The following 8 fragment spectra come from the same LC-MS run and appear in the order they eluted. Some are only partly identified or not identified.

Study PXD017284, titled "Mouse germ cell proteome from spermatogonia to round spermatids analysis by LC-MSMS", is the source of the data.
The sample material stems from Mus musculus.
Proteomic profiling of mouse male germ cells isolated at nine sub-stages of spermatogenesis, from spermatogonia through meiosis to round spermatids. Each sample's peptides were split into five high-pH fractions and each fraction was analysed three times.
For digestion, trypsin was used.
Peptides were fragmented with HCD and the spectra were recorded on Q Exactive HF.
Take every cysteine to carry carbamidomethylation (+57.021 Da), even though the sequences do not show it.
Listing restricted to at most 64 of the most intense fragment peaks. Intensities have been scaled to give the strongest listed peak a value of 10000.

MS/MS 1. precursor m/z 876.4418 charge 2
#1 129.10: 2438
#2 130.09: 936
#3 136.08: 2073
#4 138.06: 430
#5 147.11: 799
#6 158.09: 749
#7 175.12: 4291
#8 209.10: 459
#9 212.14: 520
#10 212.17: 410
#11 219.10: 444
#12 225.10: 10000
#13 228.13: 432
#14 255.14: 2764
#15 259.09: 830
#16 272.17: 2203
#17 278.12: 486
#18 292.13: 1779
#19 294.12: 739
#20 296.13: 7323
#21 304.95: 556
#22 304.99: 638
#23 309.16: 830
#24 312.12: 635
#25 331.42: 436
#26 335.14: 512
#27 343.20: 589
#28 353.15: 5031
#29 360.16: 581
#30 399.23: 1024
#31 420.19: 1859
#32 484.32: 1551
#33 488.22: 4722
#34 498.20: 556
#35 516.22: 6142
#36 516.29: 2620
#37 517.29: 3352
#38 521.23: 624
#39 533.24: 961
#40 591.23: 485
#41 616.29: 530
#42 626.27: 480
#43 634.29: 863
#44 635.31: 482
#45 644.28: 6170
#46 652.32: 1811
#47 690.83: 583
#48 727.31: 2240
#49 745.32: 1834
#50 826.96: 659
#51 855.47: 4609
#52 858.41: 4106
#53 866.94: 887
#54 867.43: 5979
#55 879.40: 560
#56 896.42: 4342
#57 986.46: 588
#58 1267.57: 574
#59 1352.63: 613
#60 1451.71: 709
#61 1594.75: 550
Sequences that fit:
1) RLEHSGTDGQGELVPR via the M+1 peak: 85%
Chemical formula: C72H119N25O26
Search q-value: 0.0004
Protein match: Centrobin (Cntrob, Q8CB62)
Observed mass: 1750.869 Da (M+1 peak)
Peak assignments:
  175.12 y1
  272.17 y2
  484.32 y4
  855.47 y8
  1352.63 y13
  1594.75 y15
  399.23 b3
  896.42 b8
  1267.57 b12
  634.29 b12²⁺
  690.83 b13²⁺
  158.09 y1-NH3
  255.14 y2-NH3
  879.40 b8-NH3
  866.94 p-H2O²⁺
  867.43 p-NH3²⁺

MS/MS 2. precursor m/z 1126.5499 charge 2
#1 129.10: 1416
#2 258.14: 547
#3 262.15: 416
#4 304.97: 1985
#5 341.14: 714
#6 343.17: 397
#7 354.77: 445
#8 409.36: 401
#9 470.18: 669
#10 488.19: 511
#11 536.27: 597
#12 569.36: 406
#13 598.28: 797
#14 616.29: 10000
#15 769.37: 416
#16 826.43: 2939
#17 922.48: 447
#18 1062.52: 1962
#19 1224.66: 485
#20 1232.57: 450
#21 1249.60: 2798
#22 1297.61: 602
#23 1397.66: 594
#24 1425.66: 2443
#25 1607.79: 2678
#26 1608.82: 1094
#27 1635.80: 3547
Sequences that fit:
1) GREPLSEASNQQQPLPGGEEK via the M+1 peak: 90%
Chemical formula: C93H151N29O36
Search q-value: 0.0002
Protein match: Anillin (Anln, Q8K298)
Observed mass: 2251.085 Da (M+1 peak)
Peak assignments:
  616.29 y6
  826.43 y8
  343.17 b3
  769.37 b7
  1297.61 b12
  1425.66 b13
  1635.80 b15
  129.10 y1-H2O
  258.14 y2-H2O
  598.28 y6-H2O
  1397.66 a13
  341.14 internal PGGE
  470.18 internal PGGEE

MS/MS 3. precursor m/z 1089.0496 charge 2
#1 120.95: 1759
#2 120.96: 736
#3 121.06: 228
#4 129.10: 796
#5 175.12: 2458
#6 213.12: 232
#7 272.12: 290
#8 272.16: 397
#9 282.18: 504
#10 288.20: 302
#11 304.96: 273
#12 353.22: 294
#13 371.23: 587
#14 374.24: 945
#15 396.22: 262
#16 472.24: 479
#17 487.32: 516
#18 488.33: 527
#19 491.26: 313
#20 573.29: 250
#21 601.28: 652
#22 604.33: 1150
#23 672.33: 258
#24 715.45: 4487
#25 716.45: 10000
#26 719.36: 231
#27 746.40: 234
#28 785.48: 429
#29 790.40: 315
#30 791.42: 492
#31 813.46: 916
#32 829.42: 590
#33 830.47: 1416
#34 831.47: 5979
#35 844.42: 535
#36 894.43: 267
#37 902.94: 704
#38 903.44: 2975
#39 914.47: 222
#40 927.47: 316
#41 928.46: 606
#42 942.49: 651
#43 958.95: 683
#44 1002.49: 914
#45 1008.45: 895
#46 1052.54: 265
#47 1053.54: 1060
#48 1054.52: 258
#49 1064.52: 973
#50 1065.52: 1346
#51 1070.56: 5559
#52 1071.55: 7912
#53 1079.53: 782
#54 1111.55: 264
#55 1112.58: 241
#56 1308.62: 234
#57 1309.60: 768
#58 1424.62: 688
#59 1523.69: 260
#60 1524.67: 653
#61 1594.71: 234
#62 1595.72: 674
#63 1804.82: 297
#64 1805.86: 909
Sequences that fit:
1) KLEPLAVDEDHHADLTQSR via the M+3 peak: 90%
Chemical formula: C92H148N28O33
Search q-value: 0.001
Protein match: Deoxyhypusine synthase (Dhps, Q3TXU5)
Observed mass: 2176.085 Da (M+3 peak)
Peak assignments:
  175.12 y1
  491.26 y4
  604.33 y5
  719.36 y6
  790.40 y7
  927.47 y8
  1064.52 y9
  371.23 b3
  353.22 b3-H2O
  1065.52 y9+i

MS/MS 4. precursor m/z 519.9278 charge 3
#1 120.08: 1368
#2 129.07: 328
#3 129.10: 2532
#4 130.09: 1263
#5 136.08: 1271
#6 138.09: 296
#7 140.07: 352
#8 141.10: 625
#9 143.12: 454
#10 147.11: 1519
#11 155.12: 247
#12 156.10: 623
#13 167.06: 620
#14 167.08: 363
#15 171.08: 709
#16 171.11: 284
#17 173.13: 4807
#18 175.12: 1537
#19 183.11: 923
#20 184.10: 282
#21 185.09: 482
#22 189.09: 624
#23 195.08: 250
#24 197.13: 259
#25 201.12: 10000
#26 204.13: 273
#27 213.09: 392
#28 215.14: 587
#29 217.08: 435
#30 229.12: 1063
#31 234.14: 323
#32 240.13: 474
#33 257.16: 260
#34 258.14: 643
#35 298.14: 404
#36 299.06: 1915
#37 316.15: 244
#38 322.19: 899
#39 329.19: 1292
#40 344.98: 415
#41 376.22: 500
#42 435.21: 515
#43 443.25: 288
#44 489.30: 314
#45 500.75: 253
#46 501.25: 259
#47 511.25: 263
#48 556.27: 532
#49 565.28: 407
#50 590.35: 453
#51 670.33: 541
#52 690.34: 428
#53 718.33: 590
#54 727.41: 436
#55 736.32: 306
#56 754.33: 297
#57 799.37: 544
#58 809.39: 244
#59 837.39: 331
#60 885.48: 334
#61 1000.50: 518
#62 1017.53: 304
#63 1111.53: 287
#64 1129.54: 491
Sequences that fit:
1) DLSLEN(+0.98)GTHTLTQK: 99%
Chemical formula: C65H108N18O26
Error: -4.3 ppm
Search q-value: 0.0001
Protein match: DNA (cytosine-5)-methyltransferase 1 (Dnmt1, P13864)
Observed mass: 1556.762 Da
Peak assignments:
  147.11 y1
  138.09 y2²⁺
  376.22 y3
  489.30 y4
  590.35 y5
  727.41 y6
  885.48 y8
  443.25 y8²⁺
  1000.50 y9
  500.75 y9²⁺
  1129.54 y10
  565.28 y10²⁺
  229.12 b2
  316.15 b3
  129.10 y1-H2O
  130.09 y1-NH3
  257.16 y2-H2O
  258.14 y2-NH3
  1111.53 y10-H2O
  556.27 y10-H2O²⁺
  298.14 b3-H2O
  201.12 a2
  501.25 y9²⁺+i

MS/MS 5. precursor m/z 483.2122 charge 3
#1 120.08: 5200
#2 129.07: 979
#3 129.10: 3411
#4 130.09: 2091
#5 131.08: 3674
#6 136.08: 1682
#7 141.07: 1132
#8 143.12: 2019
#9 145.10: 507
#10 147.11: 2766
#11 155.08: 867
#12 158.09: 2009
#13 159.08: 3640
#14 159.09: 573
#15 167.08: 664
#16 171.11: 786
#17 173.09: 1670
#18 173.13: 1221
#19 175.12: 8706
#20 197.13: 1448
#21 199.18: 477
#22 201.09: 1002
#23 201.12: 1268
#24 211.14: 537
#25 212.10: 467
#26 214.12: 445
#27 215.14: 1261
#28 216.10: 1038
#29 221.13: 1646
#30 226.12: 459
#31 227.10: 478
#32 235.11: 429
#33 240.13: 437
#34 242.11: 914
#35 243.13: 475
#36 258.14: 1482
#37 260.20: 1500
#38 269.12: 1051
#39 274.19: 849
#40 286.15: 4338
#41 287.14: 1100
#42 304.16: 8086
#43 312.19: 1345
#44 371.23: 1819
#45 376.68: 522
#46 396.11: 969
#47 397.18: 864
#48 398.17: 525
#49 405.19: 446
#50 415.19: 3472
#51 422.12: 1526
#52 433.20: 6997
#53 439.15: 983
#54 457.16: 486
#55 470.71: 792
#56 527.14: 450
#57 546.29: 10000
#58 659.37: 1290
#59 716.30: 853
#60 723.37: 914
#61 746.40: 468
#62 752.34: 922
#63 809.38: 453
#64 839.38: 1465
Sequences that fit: unassigned
Observed mass: 1446.615 Da

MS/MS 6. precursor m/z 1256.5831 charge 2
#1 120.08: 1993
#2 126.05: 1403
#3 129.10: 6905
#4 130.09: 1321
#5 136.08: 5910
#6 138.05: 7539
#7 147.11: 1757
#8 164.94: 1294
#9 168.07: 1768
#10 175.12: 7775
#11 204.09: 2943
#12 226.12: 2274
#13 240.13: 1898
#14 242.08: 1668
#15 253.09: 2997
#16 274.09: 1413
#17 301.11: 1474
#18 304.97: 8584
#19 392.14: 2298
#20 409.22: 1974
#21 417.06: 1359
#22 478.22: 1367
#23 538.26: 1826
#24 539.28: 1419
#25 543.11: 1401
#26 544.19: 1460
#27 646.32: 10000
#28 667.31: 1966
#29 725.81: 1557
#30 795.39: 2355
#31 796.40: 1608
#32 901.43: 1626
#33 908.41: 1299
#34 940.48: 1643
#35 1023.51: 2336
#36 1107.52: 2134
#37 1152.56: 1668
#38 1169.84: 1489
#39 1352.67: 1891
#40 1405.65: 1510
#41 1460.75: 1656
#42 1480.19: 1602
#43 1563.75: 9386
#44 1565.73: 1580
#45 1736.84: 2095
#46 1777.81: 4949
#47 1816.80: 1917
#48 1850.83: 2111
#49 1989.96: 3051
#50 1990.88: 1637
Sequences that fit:
1) ASFNLQDGN(+0.98)PNSLEEVKEEYAR via the M+1 peak: 55%
2) ASFN(+0.98)LQDGNPNSLEEVKEEYAR via the M+1 peak: 15%
3) ASFNLQDGNPN(+0.98)SLEEVKEEYAR via the M+1 peak: 5%
4) ASFNLQ(+0.98)DGNPNSLEEVKEEYAR via the M+1 peak: 5%
Protein match: Stimulated by retinoic acid gene 8 protein (Stra8, P70278)
Observed mass: 2511.152 Da (M+1 peak)
Peak assignments, assuming the first:
  175.12 y1
  409.22 y3
  538.26 y4
  667.31 y5
  795.39 y6
  1023.51 y8
  1152.56 y9
  1352.67 y11
  1563.75 y13
  1850.83 y16
  301.11 internal QDG
  120.08 imm(F)
  136.08 imm(Y)

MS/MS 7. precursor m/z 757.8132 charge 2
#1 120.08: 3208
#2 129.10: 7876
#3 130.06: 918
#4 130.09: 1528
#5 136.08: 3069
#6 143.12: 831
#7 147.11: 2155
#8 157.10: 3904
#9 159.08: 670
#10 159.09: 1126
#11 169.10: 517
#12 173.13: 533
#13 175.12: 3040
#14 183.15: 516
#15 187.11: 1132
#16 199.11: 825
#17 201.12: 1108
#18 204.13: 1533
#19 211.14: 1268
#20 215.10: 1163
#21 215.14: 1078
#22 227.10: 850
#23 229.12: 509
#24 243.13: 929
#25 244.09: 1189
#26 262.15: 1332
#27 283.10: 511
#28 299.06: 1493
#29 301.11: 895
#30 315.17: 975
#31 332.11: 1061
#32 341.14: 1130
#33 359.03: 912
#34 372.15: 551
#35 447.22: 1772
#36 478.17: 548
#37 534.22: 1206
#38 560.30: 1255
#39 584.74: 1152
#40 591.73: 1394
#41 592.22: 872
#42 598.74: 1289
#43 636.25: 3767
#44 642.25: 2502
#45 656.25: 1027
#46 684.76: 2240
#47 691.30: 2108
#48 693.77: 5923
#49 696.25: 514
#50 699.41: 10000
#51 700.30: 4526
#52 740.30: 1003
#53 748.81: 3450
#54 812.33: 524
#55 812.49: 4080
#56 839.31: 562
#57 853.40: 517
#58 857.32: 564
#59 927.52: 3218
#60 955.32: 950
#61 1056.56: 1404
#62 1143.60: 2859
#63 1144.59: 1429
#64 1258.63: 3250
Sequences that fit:
1) DGQAMLWDLNEGK, carrying a calcium ion in place of two protons (+37.947 Da) at an undetermined site: 90%
Protein match: Small ribosomal subunit protein RACK1 (Rack1, P68040)
Observed mass: 1513.612 Da
Peak assignments:
  147.11 y1
  204.13 y2
  447.22 y4
  560.30 y5
  700.30 y12²⁺
  301.11 b3
  372.15 b4
  955.32 b8
  129.10 y1-H2O
  130.09 y1-NH3
  187.11 y2-NH3
  315.17 y3-H2O
  696.25 y6-NH3
  691.30 y12-H2O²⁺
  283.10 b3-H2O
  748.81 p-H2O²⁺
  159.09 imm(W)

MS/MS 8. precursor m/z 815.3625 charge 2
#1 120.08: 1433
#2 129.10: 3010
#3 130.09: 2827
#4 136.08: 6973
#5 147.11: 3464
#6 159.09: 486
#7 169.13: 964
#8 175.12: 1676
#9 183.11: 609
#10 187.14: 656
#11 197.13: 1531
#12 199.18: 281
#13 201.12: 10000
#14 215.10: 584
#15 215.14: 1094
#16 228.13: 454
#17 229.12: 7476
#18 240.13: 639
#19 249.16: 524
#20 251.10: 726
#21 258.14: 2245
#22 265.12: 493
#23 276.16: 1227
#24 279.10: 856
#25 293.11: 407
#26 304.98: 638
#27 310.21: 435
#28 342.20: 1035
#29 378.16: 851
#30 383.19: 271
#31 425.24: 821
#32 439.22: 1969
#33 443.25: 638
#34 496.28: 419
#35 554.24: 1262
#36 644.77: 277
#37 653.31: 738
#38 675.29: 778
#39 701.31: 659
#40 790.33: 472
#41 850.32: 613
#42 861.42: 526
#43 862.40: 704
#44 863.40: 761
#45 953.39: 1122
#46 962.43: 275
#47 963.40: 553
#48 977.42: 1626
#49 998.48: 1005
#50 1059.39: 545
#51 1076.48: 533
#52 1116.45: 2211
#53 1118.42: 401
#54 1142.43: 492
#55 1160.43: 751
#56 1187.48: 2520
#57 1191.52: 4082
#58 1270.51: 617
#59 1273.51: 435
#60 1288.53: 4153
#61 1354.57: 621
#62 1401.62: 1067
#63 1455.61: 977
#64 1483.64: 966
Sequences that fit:
1) DLLTAYYDVDYEK + a sodium ion in place of a proton (+21.982 Da) (site open): 90%
Protein match: Protein disulfide-isomerase A3 (Pdia3, P27773)
Observed mass: 1628.710 Da
Peak assignments:
  147.11 y1
  276.16 y2
  439.22 y3
  554.24 y4
  653.31 y5
  790.33 y6
  953.39 y7
  1116.45 y8
  1187.48 y9
  1288.53 y10
  644.77 y10²⁺
  1401.62 y11
  701.31 y11²⁺
  229.12 b2
  342.20 b3
  443.25 b4
  977.42 b8
  1076.48 b9
  1191.52 b10
  1354.57 b11
  1483.64 b12
  129.10 y1-H2O
  130.09 y1-NH3
  258.14 y2-H2O
  1270.51 y10-H2O
  425.24 b4-H2O
  496.28 b5-H2O
  201.12 a2
  187.14 internal LT-CO
  197.13 internal LT-H2O
  215.10 internal VD
  215.14 internal LT
  251.10 internal DY-CO
  265.12 internal YE-CO
  279.10 internal DY
  293.11 internal YE
  378.16 internal VDY
  136.08 imm(Y)